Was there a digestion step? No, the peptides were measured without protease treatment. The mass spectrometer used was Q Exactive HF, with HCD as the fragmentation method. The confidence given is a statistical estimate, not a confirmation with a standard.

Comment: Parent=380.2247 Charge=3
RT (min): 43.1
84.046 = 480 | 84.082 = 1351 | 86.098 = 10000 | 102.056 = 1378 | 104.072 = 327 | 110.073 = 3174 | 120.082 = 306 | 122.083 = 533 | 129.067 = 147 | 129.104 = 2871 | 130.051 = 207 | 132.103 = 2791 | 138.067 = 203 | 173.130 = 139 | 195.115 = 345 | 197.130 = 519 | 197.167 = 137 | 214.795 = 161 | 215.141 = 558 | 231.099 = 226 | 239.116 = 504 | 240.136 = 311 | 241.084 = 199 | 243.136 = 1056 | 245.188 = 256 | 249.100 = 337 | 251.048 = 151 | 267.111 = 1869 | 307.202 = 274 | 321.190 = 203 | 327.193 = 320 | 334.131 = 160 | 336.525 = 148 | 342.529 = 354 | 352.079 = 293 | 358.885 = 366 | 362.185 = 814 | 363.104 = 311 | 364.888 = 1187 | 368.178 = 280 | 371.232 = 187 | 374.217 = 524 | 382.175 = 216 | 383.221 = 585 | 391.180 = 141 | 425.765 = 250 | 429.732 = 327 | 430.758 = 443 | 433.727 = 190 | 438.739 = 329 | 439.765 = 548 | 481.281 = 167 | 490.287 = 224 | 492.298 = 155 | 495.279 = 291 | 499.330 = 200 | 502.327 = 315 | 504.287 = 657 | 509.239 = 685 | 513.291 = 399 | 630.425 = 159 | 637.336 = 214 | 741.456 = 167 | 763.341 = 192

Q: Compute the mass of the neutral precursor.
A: Subtract 1.00728 from the m/z and multiply the result by 3: 1137.652 Da.

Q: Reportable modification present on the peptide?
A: Negative.

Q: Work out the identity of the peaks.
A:
  132.10 y1 +L
  502.33 y4 +KIE
  630.43 y5 +K
  267.11 b2 +HE
  509.24 b4 +LE
  637.34 b5 +K
  383.22 b6++ +K
  439.77 b7++ +I
  504.29 b8++ +E
  243.14 y2-H2O
  307.20 y5-NH3++
  741.46 y6-H2O
  371.23 y6-H2O++
  492.30 y8-H2O++
  249.10 b2-H2O
  362.19 b3-H2O
  430.76 b7-H2O++
  495.28 b8-H2O++
  239.12 a2
  499.33 LEKK internal
  84.05 imm E-H2O
  84.08 imm K-NH3
  86.10 imm L/I
  102.06 imm E
  110.07 imm H

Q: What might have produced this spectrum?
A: HELEKKIEL (prob. 99%)

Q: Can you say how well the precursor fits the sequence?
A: The calculated m/z equals 380.2204; accordingly, the error equals +11.3 ppm.

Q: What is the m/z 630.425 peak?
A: mz=630.425; ion=y5; description=the last 5 residues (KKIEL), charge 1+

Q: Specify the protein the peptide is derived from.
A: BAR/IMD domain-containing adapter protein 2-like 1 (BAIAP2L1, Q9UHR4), residues 102 to 110.

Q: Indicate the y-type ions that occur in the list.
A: y1, y4 and y5.